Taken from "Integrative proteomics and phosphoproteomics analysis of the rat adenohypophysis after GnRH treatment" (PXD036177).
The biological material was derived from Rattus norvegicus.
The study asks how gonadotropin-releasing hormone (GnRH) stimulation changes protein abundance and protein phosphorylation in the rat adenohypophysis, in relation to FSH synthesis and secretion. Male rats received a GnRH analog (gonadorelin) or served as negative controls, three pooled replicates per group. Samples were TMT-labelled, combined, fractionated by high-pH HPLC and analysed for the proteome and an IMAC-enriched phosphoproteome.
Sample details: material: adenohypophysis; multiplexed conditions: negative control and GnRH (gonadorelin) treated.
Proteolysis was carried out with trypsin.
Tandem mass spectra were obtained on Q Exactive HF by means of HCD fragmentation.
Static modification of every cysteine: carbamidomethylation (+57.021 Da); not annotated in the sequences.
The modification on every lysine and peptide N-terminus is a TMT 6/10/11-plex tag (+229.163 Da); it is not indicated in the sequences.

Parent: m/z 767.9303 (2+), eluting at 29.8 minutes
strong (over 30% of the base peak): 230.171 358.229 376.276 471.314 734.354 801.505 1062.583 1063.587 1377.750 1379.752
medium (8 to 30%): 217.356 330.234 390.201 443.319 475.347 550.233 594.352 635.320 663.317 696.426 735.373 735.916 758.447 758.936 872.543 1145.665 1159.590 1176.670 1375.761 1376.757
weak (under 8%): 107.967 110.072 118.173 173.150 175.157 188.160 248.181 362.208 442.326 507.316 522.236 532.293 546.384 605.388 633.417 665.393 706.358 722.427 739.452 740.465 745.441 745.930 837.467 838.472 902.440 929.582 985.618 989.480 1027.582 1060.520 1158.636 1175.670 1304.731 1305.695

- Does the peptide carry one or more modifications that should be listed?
  No.

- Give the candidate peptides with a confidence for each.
  #1 CCLAPASAVK, 0.99

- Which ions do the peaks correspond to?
  801.505 y6
230.171 whole tag
734.354 b4
376.276 y1
663.317 b3
758.936 precursor-H2O 2+
872.543 y7
390.201 b1
550.233 b2
475.347 y2
635.320 a3
1159.590 b9
1145.665 y9
633.417 y4
1060.520 b8
706.358 a4
985.618 y8
902.440 b6
522.236 a2
546.384 y3
362.208 a1
989.480 b7
Probable co-eluting peptide: QIPQATASMK, charge 2, m/z 766.95; its peaks: b2 471.314, y2 507.316, y3 594.352, b4 696.426, y6 837.467, y8 1062.583, y9 1175.670